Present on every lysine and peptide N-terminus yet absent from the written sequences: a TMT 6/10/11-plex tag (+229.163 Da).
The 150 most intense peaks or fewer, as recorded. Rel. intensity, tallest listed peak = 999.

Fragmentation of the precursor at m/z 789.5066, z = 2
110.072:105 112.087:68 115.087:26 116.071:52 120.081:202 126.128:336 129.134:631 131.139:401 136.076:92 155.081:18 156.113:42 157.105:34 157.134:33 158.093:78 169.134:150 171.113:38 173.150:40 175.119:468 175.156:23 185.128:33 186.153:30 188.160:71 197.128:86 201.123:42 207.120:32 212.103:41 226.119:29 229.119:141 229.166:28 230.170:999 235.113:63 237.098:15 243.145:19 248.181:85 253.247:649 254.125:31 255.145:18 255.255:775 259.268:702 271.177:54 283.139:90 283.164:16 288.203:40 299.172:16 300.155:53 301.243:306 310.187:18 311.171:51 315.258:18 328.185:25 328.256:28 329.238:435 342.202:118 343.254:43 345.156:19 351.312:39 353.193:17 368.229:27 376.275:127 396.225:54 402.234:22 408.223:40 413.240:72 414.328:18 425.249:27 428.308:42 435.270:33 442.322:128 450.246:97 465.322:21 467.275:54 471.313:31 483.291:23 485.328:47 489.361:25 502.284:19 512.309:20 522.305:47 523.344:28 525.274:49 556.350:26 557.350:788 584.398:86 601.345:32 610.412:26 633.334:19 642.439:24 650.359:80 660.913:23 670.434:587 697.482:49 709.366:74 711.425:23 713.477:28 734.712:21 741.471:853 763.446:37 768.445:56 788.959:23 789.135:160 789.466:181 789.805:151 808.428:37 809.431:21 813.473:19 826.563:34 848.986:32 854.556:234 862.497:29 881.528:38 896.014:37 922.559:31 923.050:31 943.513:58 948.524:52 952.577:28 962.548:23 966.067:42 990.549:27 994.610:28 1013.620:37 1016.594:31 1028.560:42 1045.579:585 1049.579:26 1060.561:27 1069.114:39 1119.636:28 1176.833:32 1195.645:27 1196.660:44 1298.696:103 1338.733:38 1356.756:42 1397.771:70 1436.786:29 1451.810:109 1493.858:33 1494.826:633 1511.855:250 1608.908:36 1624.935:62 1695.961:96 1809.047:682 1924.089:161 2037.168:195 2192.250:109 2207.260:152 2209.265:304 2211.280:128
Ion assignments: imm(F) 120.081; tag reporter 126.128; tag reporter 129.134; tag reporter 131.139; intact tag 230.170; a1 301.243; b1 329.238; y1 376.275; b2 428.308; b3 485.328; y2 523.344; b4 584.398; b5 697.482; y4 711.425; y5 768.445; y6 881.528; y7 994.610
Top hit: VVGVLLGSTFK
Confidence: probable, 90%
Modified residues: only the fixed ones | Formula: C69[13C]8H130N14[15N]2O18 | Precursor error: +1.8 ppm | Matched intensity: 22% | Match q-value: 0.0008 | Precursor neutral mass: 1576.999 Da | Order not fixed by the main ion series: S8-T9

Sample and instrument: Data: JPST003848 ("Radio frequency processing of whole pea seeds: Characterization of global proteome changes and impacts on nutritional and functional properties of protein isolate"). The sample is from Lathyrus oleraceus subsp. oleraceus. Sample details: material: seed protein isolate. Protease: trypsin. MS/MS acquired on Q Exactive.